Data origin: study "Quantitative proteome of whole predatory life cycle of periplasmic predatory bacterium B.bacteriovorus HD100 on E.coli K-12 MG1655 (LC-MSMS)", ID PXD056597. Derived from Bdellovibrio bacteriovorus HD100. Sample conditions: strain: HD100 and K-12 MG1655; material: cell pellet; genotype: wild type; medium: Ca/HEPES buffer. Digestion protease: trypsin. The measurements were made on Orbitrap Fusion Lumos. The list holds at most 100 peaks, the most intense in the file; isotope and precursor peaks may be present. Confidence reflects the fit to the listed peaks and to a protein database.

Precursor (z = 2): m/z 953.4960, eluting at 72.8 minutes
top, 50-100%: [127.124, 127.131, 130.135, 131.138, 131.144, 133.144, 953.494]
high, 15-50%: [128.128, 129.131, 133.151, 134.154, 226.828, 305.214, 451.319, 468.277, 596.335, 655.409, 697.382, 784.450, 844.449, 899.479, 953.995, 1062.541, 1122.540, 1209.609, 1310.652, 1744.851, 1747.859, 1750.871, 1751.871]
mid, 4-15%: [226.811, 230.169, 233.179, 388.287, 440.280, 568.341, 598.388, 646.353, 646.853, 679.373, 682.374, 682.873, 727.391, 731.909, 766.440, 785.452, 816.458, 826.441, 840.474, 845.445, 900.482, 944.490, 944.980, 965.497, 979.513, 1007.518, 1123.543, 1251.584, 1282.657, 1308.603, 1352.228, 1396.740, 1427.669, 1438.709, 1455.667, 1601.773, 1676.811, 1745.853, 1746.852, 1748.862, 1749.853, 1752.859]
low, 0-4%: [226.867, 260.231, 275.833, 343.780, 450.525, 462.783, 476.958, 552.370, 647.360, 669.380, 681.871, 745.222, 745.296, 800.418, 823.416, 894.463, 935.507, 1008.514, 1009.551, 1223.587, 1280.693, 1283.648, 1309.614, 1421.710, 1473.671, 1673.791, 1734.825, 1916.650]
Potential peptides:
- [TMTpro]-YQTFYDEGFK[TMTpro] (prob. 0.99)
Modified residues: a TMTpro tag on the N-terminus and a TMTpro tag on K10
Theoretical neutral mass: 1904.9806 Da
Precursor mass error: -1.6 ppm
Backbone bonds with an ion: 9 of 9
Residues whose order the peaks leave open: none
Matched peaks:
m/z 451.319: y1
m/z 598.388: y2
m/z 655.409: y3
m/z 784.450: y4
m/z 899.479: y5
m/z 1062.541: y6
m/z 1209.609: y7
m/z 1310.652: y8
m/z 1438.709: y9
m/z 468.277: b1
m/z 596.335: b2
m/z 697.382: b3
m/z 844.449: b4
m/z 1007.518: b5
m/z 1122.540: b6
m/z 1251.584: b7
m/z 1308.603: b8
m/z 1455.667: b9
m/z 766.440: y4-18
m/z 679.373: b3-18
m/z 826.441: b4-18
m/z 440.280: a1
m/z 568.341: a2
m/z 816.458: a4
m/z 979.513: a5
m/z 1223.587: a7
m/z 1427.669: a9
m/z 944.490: parent-18(2+)
m/z 944.980: parent-17(2+)
m/z 953.494: parent(2+)
m/z 305.214: tag ion
m/z 127.124: tag reporter
m/z 127.131: tag reporter
m/z 128.128: tag reporter
m/z 129.131: tag reporter
m/z 130.135: tag reporter
m/z 131.138: tag reporter
m/z 131.144: tag reporter
m/z 133.144: tag reporter
m/z 133.151: tag reporter
m/z 134.154: tag reporter
m/z 785.452: y4 13C
m/z 845.445: b4 13C
m/z 900.482: y5 13C
m/z 953.995: parent(2+) 13C
m/z 1008.514: b5 13C
m/z 1123.543: b6 13C
m/z 1309.614: b8 13C